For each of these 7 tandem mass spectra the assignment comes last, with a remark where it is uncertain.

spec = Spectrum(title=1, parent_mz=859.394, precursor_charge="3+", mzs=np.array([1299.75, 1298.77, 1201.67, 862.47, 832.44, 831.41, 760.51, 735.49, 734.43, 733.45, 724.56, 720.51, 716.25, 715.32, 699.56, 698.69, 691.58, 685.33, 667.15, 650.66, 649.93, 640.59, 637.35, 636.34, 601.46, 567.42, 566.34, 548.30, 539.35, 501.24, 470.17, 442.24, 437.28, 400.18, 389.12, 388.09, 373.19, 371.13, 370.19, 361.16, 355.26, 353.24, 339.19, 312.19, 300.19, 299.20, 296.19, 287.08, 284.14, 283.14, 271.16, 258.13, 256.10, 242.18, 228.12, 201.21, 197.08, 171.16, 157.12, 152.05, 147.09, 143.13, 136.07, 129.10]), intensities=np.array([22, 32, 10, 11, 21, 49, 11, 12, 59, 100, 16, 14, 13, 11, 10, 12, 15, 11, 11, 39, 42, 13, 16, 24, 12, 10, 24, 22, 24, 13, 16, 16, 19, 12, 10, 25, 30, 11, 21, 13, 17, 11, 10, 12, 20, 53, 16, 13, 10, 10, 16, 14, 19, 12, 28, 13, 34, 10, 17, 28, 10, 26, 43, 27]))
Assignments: 147.09 (y1); 373.19 (y3); 637.35 (y5); 831.41 (y7); 650.66 (y11 2+); 143.13 (b2); 242.18 (b3); 299.20 (b4); 129.10 (y1-H2O); 355.26 (y3-H2O); 442.24 (y4-H3PO4); 539.35 (y5-H3PO4); 636.34 (y6-H3PO4); 733.45 (y7-H3PO4); 862.47 (y8-H3PO4); 1201.67 (y11-H3PO4); 601.46 (y11-H3PO4 2+); 649.93 (y12-H3PO4 2+); 832.44 (y7 isotope)
Best match: AAVGVTGNDITT[Phospho]PPNKEPPPS[Phospho]PEK (0.60); AAVGVTGNDIT[Phospho]TPPNKEPPPS[Phospho]PEK (0.30); AAVGVT[Phospho]GNDITTPPNKEPPPS[Phospho]PEK (0.05)
Protein match: Microtubule-associated protein 4 (Map4, P27546)
Protein positions: 647-670

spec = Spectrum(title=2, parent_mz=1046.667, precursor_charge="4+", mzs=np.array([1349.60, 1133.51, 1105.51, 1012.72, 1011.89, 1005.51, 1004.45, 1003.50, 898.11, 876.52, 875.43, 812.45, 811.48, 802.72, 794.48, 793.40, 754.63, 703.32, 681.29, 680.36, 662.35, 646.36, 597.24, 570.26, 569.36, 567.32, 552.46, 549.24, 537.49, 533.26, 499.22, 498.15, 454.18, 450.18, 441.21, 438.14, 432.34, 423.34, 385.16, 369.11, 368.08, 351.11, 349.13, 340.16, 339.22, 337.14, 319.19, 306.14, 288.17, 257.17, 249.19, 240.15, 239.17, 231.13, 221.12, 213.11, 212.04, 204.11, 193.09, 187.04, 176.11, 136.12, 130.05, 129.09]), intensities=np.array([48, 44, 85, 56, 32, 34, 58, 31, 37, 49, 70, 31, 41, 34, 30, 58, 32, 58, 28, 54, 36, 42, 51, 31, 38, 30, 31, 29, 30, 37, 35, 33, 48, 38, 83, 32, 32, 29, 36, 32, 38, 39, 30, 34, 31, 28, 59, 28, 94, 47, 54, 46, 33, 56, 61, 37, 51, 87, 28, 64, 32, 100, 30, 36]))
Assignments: no assignments
Best match: no reliable match

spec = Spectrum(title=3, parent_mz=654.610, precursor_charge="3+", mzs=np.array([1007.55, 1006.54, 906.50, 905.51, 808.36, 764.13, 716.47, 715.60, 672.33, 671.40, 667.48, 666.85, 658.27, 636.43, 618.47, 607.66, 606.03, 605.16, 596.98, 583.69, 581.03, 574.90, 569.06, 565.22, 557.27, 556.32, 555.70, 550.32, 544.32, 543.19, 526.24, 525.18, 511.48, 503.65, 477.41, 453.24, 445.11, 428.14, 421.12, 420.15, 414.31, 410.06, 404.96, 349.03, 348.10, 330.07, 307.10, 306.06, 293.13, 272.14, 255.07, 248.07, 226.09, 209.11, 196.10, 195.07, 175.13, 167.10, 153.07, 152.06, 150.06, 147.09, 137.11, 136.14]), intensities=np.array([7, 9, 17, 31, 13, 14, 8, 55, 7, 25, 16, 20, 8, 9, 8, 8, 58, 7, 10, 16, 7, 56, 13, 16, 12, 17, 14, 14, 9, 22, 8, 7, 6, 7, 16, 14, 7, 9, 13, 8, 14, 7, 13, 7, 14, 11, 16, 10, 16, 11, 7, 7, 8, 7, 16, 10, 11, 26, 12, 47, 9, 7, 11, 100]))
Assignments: 175.13 (y1); 272.14 (y2); 414.31 (y4); 543.19 (y5); 671.40 (y6); 808.36 (y7); 404.96 (y7 2+); 905.51 (y8); 453.24 (y8 2+); 1006.54 (y9); 503.65 (y9 2+); 618.47 (y11 2+); 666.85 (y12 2+); 715.60 (y13 2+); 477.41 (y13 3+); 525.18 (y5-H2O); 526.24 (y5-NH3); 348.10 (b3-H3PO4); 428.14 (b3-H2O); 544.32 (y5 isotope); 672.33 (y6 isotope); 906.50 (y8 isotope); 1007.55 (y9 isotope)
Best match: T[Phospho]S[Phospho]PSPPTQTPHQEAAPR (0.50); TS[Phospho]PS[Phospho]PPTQTPHQEAAPR (0.40); T[Phospho]SPS[Phospho]PPTQTPHQEAAPR (0.05)
Protein match: Anion exchange protein 2 (Slc4a2, P13808)
Protein positions: 169-185

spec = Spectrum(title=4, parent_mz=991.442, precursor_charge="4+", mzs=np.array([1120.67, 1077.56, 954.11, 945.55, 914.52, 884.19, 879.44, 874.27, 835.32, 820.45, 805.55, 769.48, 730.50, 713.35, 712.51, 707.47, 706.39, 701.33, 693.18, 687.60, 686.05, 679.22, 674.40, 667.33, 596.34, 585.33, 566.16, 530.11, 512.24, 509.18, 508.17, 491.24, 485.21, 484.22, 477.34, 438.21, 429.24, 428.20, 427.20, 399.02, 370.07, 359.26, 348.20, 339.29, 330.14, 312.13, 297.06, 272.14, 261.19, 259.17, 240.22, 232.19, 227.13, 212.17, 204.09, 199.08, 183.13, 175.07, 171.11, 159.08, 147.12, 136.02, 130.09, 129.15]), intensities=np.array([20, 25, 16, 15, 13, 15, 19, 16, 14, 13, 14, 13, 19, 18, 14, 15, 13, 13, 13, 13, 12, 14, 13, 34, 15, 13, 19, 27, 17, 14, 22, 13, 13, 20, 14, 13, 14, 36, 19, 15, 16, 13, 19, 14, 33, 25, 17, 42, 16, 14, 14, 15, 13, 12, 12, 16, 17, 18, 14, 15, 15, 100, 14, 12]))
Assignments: no assignments
Best match: none found

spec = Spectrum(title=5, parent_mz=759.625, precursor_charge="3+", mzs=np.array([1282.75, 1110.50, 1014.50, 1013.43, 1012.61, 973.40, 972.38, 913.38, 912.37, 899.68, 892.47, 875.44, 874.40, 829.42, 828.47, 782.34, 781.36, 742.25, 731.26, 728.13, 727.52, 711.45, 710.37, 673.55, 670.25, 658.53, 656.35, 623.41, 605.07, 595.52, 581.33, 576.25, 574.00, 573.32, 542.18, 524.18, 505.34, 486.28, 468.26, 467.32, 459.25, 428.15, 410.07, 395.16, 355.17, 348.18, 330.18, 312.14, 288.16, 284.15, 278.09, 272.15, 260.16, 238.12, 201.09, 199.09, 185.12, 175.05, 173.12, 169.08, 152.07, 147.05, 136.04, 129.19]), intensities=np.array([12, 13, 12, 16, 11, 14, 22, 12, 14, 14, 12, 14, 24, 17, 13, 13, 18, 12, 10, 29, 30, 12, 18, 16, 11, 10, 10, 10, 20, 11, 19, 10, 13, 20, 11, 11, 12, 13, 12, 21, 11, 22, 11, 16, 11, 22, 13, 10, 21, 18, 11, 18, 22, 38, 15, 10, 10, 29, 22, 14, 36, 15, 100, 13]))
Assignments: 175.05 (y1); 395.16 (y3); 524.18 (y4); 581.33 (y5); 710.37 (y6); 781.36 (y7); 912.37 (y8); 1013.43 (y9); 1110.50 (y10); 201.09 (b2); 505.34 (b4); 731.26 (b6); 972.38 (b9-H3PO4); 828.47 (b16-H3PO4 2+); 173.12 (a2); 136.04 (immonium Y); 973.40 (b9-H3PO4 isotope); 1014.50 (y9 isotope)
Best match: SIS[Phospho]HPES[Phospho]GDPPTMAEGEGYR (0.70); SIS[Phospho]HPESGDPPT[Phospho]MAEGEGYR (0.15); S[Phospho]ISHPES[Phospho]GDPPTMAEGEGYR (0.10)
Protein match: Acyl-coenzyme A thioesterase 11 (Acot11, Q8VHQ9)
Protein positions: 25-44

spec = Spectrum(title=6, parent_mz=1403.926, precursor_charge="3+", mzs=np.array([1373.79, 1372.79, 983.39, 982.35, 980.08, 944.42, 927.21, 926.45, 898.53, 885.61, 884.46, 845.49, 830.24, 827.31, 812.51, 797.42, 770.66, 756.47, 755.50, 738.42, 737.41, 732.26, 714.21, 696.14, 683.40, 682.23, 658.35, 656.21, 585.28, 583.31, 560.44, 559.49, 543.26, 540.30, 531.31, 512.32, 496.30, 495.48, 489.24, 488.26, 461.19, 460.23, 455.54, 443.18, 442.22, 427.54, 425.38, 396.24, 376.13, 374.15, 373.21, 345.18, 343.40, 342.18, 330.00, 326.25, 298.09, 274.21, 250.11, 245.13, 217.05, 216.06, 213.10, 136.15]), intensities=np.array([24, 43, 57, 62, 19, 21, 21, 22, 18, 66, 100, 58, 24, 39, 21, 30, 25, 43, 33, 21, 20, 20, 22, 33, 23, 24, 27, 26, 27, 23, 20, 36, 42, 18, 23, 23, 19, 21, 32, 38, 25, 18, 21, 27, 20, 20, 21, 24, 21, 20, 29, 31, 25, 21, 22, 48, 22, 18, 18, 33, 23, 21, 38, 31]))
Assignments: no assignments
Best match: unassigned

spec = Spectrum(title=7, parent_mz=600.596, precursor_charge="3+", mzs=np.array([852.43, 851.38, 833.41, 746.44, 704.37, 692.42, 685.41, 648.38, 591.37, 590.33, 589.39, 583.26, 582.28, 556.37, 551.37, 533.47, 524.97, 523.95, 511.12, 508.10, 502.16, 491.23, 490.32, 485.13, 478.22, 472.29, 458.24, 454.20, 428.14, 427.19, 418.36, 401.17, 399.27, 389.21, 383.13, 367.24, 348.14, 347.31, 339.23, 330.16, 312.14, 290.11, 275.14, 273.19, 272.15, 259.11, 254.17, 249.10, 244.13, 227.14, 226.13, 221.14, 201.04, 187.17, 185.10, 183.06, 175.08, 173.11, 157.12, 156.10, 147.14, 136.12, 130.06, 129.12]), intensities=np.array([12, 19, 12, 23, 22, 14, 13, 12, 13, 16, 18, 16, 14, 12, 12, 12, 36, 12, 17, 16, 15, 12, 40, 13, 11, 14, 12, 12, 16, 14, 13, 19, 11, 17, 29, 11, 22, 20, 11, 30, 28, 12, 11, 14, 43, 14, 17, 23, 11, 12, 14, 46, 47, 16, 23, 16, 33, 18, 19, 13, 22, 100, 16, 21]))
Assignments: 175.08 (y1); 290.11 (y2); 389.21 (y3); 490.32 (y4); 589.39 (y5); 704.37 (y6); 833.41 (y7); 185.10 (b2); 272.15 (y2-H2O); 472.29 (y4-H2O); 367.24 (b4-NH3); 582.28 (b6-H2O); 583.26 (b6-NH3); 157.12 (a2 or y1-H2O); 491.23 (y4 isotope)
Best match: LAAQESS[Phospho]EAEDVTVDR (0.65); LAAQES[Phospho]SEAEDVTVDR (0.35)
Protein match: WASH complex subunit 2 (Washc2, Q6PGL7)
Protein positions: 1043-1058

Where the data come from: Derived from Mus musculus. The data come from Orbitrap Fusion Lumos. Expect fragment mass errors of up to 0.5 m/z.